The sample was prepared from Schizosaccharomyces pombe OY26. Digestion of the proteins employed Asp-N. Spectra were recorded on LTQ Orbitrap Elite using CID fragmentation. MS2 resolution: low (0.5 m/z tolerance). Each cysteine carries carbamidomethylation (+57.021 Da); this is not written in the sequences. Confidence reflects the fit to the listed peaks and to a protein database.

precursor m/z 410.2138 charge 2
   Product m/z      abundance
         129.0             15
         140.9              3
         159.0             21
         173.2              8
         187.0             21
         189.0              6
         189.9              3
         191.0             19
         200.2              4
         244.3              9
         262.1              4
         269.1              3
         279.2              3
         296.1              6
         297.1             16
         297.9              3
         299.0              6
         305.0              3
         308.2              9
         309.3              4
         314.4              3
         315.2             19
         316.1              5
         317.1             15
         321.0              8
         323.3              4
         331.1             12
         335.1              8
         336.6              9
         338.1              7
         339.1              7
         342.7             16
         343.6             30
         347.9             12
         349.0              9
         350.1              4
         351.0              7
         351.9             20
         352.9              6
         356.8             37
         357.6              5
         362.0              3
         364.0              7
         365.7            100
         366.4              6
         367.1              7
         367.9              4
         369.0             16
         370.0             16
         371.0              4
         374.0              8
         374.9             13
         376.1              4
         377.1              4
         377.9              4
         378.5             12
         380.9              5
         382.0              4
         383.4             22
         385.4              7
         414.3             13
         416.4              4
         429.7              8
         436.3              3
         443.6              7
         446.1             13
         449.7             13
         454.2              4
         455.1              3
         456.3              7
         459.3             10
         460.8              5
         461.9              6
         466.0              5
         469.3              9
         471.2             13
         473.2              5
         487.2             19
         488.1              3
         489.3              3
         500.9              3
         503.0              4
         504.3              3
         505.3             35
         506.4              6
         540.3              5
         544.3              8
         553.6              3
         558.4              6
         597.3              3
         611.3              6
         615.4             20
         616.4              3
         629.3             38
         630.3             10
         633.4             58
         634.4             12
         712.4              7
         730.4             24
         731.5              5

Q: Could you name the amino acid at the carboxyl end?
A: A, that is, alanine.

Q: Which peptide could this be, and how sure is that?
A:
#1 DAKVGSATA	99%

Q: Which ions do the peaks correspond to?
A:
159.0	a2
187.0	b2
191.0	y2
262.1	y3
297.1	b3-H2O
315.2	b3
331.1	y4-H2O
365.7	b8²⁺
414.3	b4
471.2	b5
487.2	y6-H2O
488.1	y6-H2O 13C
505.3	y6
506.4	y6 13C
540.3	b6-H2O
558.4	b6
611.3	b7-H2O
629.3	b7
630.3	b7 13C
633.4	y7
634.4	y7 13C
712.4	b8-H2O
730.4	b8
731.5	b8 13C